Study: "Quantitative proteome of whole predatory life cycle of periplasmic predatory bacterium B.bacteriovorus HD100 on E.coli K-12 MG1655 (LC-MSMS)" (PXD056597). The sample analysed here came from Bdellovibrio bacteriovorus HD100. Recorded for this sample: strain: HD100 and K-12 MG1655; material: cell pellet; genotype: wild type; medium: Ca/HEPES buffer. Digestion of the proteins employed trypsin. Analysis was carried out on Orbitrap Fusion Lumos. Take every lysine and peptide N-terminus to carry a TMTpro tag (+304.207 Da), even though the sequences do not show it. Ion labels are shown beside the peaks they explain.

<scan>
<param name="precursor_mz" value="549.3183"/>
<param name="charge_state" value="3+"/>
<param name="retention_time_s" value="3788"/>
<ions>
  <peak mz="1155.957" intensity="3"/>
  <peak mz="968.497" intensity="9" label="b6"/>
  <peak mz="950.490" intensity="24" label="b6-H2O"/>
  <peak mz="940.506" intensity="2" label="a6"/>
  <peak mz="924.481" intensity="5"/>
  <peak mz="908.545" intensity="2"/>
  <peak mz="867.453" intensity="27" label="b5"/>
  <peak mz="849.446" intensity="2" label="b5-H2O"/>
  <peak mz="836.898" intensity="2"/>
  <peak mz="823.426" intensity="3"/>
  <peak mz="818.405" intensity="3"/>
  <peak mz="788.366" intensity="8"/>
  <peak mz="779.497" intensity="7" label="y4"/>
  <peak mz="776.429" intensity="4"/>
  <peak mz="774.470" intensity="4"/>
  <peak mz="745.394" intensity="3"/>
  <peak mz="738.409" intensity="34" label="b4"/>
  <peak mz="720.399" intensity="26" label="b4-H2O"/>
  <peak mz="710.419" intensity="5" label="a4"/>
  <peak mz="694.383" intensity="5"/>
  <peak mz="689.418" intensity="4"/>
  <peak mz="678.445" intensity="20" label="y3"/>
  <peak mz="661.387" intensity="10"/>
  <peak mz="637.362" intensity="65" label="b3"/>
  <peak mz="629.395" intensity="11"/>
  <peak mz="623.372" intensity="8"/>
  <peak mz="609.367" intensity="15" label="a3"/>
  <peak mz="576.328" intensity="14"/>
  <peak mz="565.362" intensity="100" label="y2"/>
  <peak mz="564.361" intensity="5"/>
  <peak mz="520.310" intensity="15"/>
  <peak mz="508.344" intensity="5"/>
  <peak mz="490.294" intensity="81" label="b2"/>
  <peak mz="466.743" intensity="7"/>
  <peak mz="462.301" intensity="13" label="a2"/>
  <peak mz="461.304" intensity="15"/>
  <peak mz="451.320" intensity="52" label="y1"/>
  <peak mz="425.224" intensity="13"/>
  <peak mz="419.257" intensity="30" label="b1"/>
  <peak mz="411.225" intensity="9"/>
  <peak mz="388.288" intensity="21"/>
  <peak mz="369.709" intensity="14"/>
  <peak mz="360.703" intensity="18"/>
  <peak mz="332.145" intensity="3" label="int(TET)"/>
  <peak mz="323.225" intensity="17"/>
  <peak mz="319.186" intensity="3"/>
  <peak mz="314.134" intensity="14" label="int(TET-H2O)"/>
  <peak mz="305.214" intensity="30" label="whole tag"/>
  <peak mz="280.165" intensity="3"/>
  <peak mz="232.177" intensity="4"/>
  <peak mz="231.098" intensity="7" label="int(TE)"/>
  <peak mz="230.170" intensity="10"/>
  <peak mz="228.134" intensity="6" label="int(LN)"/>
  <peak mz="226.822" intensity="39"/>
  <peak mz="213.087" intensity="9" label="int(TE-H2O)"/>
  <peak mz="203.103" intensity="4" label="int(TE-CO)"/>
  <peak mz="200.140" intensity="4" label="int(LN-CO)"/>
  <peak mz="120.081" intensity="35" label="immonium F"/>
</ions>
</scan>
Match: NAFTETLNK (prob. 0.99)
Modified residues: only the fixed ones; Molecular formula: C61[13C]14H122N14[15N]4O22; Theoretical neutral mass: 1644.9332 Da; Share of listed intensity explained: 69%; Bonds covered: 8 of 8; Source protein: YgiD protein (ygiD, Q6MP60); Protein's organism: Bdellovibrio bacteriovorus; Precursor neutral mass: 1644.933 Da